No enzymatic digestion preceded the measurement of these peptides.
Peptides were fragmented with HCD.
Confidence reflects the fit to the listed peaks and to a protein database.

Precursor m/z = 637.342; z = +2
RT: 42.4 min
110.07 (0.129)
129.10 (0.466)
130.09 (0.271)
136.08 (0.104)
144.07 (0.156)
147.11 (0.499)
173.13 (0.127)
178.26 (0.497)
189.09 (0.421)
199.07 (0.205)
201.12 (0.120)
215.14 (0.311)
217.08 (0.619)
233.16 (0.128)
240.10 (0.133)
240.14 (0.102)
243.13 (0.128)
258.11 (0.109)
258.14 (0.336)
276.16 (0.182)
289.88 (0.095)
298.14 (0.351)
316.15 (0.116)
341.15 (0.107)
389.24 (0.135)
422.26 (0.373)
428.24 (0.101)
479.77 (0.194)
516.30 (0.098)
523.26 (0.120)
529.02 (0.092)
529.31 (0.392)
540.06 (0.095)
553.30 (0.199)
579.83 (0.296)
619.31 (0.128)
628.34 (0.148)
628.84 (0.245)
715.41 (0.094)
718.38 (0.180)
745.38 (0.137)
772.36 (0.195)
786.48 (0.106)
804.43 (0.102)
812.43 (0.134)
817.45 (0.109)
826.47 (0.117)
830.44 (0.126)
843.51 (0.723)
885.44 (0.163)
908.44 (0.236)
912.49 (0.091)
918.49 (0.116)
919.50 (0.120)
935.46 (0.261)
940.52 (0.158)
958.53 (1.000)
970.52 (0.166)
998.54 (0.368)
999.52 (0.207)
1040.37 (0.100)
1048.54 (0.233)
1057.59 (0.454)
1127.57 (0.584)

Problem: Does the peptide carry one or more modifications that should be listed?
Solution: No, nothing to report.

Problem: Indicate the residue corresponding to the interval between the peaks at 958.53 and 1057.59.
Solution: The gap comes to 99.06. The residue that fits is valine (V), residue mass 99.07.

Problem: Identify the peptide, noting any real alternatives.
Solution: DTVDGQRILEK
Chance of being right: 0.99

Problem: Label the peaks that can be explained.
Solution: 147.11 [y1] | 276.16 [y2] | 389.24 [y3] | 786.48 [y6] | 843.51 [y7] | 422.26 [y7²⁺] | 958.53 [y8] | 479.77 [y8²⁺] | 1057.59 [y9] | 529.31 [y9²⁺] | 579.83 [y10²⁺] | 217.08 [b2] | 316.15 [b3] | 772.36 [b7] | 885.44 [b8] | 998.54 [b9] | 1127.57 [b10] | 129.10 [y1-H2O] | 130.09 [y1-NH3] | 258.14 [y2-H2O] | 826.47 [y7-NH3] | 940.52 [y8-H2O] | 199.07 [b2-H2O] | 298.14 [b3-H2O] | 189.09 [a2] | 628.34 [p-H2O²⁺] | 628.84 [p-NH3²⁺] | 173.13 [int(TV-CO)] | 201.12 [int(TV)] | 215.14 [int(LE-CO)] | 243.13 [int(LE)]

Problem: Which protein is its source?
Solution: GRIP1-associated protein 1 (GRIPAP1, Q4V328), residues 595 to 605.